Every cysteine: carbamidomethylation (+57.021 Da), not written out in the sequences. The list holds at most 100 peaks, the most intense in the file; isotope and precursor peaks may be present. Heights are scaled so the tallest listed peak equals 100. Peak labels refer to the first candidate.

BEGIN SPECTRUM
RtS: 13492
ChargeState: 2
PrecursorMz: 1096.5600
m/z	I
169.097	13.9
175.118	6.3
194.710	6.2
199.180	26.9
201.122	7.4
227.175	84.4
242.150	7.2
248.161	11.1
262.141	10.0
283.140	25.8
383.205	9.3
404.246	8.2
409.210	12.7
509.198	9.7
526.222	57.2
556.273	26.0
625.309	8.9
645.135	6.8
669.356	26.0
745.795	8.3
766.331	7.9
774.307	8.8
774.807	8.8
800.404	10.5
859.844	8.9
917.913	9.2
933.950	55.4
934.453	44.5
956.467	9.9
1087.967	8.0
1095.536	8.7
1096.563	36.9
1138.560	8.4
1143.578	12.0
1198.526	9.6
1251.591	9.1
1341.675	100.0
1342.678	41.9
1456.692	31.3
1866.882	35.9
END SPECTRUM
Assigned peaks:
mz,ion
262.14,y2
409.21,y3
556.27,y4
669.36,y5
800.40,y6
1143.58,y9
1341.68,y11
1456.69,y12
1866.88,y17
933.95,y17++
227.18,b2
199.18,a2
1096.56,parent++
169.10,internal PA
283.14,internal PAN
526.22,internal PANGAD
934.45,y17++ M+1
1342.68,y11 M+1
Candidate: LLVPANGADPTETLMLFFDK (probable)
Elemental formula: C101H158N22O30S | Calculated mass: 2191.1235 Da | Matched intensity: 78% | Backbone bonds with an ion: 10 of 19 | Measured neutral mass: 2191.105 Da | Residues the ladder does not order: P4-A8, P10-T11, E12-L14, D19-K20

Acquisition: The specimen is from Homo sapiens. Sample conditions: material: cultured cells; medium: RPMI 1640 with 10% fetal calf serum. Peptides were produced with trypsin as the protease. Which fragmentation method? HCD.